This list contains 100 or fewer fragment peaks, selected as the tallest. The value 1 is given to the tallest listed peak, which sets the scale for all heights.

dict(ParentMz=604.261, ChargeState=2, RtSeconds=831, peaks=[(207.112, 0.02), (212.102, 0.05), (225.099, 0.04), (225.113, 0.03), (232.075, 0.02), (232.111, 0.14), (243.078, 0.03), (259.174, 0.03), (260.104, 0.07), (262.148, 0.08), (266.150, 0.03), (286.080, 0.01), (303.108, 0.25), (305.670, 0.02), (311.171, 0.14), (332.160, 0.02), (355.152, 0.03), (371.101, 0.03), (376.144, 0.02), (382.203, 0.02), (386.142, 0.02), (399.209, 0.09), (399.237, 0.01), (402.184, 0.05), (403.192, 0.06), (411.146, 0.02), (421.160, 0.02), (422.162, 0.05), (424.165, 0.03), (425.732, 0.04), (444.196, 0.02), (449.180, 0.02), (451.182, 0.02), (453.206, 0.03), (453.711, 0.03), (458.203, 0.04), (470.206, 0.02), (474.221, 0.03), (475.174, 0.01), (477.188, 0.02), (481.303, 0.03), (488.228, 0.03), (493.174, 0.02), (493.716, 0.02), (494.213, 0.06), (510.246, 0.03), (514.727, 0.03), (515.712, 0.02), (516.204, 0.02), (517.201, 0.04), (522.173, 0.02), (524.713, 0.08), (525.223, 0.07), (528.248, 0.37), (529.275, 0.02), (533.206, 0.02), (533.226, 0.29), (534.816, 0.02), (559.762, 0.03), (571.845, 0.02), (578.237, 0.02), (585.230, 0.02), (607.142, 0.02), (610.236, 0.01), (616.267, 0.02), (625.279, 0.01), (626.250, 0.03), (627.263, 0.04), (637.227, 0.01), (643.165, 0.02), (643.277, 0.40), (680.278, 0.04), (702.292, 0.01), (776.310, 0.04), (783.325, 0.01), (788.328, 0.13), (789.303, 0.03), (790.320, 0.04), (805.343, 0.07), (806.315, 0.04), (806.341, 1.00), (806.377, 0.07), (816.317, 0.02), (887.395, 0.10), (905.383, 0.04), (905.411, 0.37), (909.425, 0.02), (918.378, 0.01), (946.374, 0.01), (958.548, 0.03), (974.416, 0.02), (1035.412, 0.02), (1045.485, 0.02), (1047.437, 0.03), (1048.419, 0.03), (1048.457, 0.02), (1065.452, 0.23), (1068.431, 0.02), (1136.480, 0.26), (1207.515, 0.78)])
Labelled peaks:
y2: 262.15
y3: 399.21
y4: 528.25
y5: 643.28
y6: 806.34
y7: 905.41
y7++: 453.21
y8: 1065.45
y8++: 533.23
y9: 1136.48
b3: 303.11
b4: 402.18
b6: 680.28
b8: 946.37
b9++: 517.20
y4-H2O: 510.25
y5-H2O: 625.28
y5-NH3: 626.25
y6-H2O: 788.33
y6-NH3: 789.30
y7-H2O: 887.40
y7-H2O++: 444.20
y8-H2O: 1047.44
y8-NH3: 1048.42
y8-NH3++: 524.71
a8: 918.38
p: 1207.52
internal-HS: 225.10
internal-AC[Carbamidomethyl]: 232.08
internal-C[Carbamidomethyl]V-CO: 232.11
internal-C[Carbamidomethyl]V: 260.10
y7++ M+1: 453.71
Hits:
  AAC[Carbamidomethyl]VYDEHSR | 99%
Mods: carbamidomethylation on C3
Bond coverage: 9 of 9
Protein: Amidophosphoribosyltransferase family protein (CCNA_00873, A0A0H3C5S9)
Organism: Caulobacter vibrioides
Observed mass: 1206.507 Da
Stretches of unproven order: none

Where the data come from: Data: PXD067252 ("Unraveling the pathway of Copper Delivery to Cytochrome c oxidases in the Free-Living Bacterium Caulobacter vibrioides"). The sample under study is from Caulobacter vibrioides NA1000. Experimental condition: strain: NA1000; material: whole cells. Enzyme: trypsin. Run on timsTOF Pro.